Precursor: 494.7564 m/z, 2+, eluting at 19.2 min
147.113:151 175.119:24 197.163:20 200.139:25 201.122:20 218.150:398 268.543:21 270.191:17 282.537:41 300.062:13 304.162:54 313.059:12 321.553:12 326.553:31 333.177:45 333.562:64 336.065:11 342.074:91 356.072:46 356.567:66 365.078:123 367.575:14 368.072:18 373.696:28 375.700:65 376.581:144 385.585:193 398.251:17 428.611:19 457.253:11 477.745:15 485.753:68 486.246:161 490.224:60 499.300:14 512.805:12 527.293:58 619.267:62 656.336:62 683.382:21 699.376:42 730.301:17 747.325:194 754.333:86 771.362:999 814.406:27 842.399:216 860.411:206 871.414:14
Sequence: RLQEEDAK
Posterior probability: 99%
Chemical formula: C40H69N13O16 | Precursor mass error: -0.3 ppm | Share of listed intensity explained: 57% | Cleavages seen: 6 of 7 | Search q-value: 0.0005 | Order not fixed by the main ion series: R1-L2
Labelled peaks: y1 (147.11), y2-H2O (200.14), y2-NH3 (201.12), y2 (218.15), b2 (270.19), y3 (333.18), b3 (398.25), parent-H2O++ (485.75), parent-NH3++ (486.25), a4 (499.30), b4 (527.29), b5 (656.34), b6-NH3 (754.33), b6 (771.36), a7 (814.41), b7 (842.40)

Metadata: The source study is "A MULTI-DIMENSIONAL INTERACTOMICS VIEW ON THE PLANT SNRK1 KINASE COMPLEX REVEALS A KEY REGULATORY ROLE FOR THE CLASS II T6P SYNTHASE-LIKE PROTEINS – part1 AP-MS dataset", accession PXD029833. Species sampled: Arabidopsis thaliana. The study maps the protein interaction landscape of the plant SnRK1 kinase complex in Arabidopsis. This part holds affinity purification–mass spectrometry runs of GSrhino-tagged SnRK1 subunits and interactors, expressed in cell cultures or seedlings, with some experiments using DSP cross-linking or digitonin. enzyme=trypsin.